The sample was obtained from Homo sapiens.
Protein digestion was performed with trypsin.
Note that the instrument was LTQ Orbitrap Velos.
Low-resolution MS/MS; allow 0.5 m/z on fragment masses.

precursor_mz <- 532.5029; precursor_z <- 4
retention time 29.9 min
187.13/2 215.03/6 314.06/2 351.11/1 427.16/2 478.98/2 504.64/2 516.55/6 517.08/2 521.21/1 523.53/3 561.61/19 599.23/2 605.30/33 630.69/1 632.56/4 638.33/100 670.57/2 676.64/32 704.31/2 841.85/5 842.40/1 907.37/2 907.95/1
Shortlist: {"VDVMCTAFHDNEETFLKK": 0.90}
Molecular formula: C93H143N23O30S2; Theoretical neutral mass: 2125.9813 Da; Bonds covered: 5 of 17; From protein: Albumin (ALB, P02768); Location: 144-161; Species: Homo sapiens; Precursor neutral mass: 2125.982 Da; Peptide ends: one end was not made by the enzyme
Interpreted peaks: b2 215.03; b3 314.06; y14^3 561.61; y15^3 605.30; y16^3 638.33; y17^3 676.64; y11^2 704.31; y14^2 841.85; y15^2 907.37